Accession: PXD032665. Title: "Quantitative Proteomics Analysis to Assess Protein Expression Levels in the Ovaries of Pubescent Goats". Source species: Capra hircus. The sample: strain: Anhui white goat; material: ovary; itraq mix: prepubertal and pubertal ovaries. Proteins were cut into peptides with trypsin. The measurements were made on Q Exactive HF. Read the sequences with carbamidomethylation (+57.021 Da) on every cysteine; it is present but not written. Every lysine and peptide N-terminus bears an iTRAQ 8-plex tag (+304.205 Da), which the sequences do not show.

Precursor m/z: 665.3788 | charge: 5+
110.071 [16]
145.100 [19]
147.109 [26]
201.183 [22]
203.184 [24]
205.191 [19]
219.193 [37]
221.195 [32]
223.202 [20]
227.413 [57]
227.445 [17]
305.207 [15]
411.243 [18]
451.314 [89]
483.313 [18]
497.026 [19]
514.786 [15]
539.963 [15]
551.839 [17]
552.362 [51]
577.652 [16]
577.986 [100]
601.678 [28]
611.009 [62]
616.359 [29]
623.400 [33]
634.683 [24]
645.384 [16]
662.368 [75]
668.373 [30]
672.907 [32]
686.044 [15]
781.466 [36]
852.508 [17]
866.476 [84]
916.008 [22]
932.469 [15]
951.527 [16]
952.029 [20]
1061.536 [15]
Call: KVEHEISEGNVATAAAAALASAATK
Confidence in the match: 0.99
PTMs: only the fixed ones
Chemical formula: C123[13C]21H244N39[15N]3O46
Precursor mass error: -2.5 ppm
Bonds covered: 14 of 24
Measured neutral mass: 3321.858 Da
Annotated peaks: 451.314 = y1, 552.362 = y2, 623.400 = y3, 781.466 = y5, 852.508 = y6, 483.313 = b3++, 551.839 = b4++, 616.359 = b5++, 411.243 = b5+++, 672.907 = b6++, 539.963 = b9+++, 866.476 = b10++, 577.986 = b10+++, 916.008 = b11++, 611.009 = b11+++, 951.527 = b12++, 634.683 = b12+++, 668.373 = b13+++, 110.071 = immonium H, 952.029 = b12++ iso1